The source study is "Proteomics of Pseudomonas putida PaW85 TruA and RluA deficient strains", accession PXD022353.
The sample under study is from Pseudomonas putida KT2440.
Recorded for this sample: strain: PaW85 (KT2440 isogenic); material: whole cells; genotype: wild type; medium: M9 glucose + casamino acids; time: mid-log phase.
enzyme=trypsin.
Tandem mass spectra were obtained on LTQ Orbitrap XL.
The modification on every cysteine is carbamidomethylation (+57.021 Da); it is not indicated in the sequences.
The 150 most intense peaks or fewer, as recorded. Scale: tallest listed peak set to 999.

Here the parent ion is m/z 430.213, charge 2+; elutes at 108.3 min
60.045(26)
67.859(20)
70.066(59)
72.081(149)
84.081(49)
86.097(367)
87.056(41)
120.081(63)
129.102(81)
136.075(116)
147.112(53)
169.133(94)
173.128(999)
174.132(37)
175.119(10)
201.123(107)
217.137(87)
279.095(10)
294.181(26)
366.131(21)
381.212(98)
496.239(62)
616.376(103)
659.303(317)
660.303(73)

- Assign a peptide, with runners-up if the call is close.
  SLYDSFK
Estimated confidence: 99%

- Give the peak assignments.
  60.05 (a1), 84.08 (K-NH3 immonium), 86.10 (L/I immonium), 120.08 (F immonium), 129.10 (y1-H2O), 136.08 (Y immonium), 147.11 (y1), 173.13 (a2), 174.13 (a2 isotope), 201.12 (b2), 279.10 (internal-YD), 294.18 (y2), 366.13 (internal-YDS), 381.21 (y3), 496.24 (y4), 659.30 (y5), 660.30 (y5 isotope)

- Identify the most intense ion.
  Peak m/z 173.128 -> a2: the first 2 residues (SL), charge 1+, minus CO.